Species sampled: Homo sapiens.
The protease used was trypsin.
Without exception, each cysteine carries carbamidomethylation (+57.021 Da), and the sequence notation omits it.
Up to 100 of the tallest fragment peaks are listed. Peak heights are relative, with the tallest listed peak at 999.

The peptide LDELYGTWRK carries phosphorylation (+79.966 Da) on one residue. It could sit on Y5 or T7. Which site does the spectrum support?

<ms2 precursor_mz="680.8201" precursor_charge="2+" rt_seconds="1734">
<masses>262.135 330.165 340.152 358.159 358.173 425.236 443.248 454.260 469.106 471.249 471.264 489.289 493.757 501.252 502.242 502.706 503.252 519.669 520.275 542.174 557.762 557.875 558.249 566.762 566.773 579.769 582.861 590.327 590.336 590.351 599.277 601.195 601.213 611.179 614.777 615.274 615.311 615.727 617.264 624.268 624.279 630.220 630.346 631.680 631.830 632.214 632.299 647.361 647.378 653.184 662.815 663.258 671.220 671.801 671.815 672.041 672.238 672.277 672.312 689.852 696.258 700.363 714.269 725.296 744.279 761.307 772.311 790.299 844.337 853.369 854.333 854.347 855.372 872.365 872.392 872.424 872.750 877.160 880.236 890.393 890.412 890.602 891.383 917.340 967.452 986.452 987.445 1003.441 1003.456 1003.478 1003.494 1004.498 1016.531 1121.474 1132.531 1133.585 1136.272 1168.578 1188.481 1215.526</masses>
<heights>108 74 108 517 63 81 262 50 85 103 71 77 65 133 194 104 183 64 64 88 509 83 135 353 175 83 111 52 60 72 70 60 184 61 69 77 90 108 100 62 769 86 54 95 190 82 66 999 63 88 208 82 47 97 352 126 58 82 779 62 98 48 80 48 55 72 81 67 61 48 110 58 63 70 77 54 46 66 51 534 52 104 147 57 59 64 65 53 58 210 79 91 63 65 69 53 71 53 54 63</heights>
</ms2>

A modification at Y5 accounts for y4 at 590.336, y5 at 647.361 and b5 at 714.269, whereas one at T7 does not. Y5 carries the modification: LDELY[Phospho]GTWRK.

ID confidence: high
Fragment assignments:
330.17 → a3
340.15 → b3-H2O
358.16 → b3
443.25 → a4
471.25 → b4
489.29 → y3
502.24 → y7 2+
557.76 → y8-H2O 2+
558.25 → y8-NH3 2+
566.76 → y8 2+
590.34 → y4
615.27 → y9-H2O 2+
624.28 → y9 2+
630.35 → y5-NH3
631.83 → parent-H3PO4 2+
647.36 → y5
671.82 → parent-H2O 2+
672.31 → parent-NH3 2+
696.26 → b5-H2O
714.27 → b5
854.33 → b7-H2O
872.39 → y6-H2O
890.39 → y6
986.45 → y7-NH3
1003.48 → y7
1132.53 → y8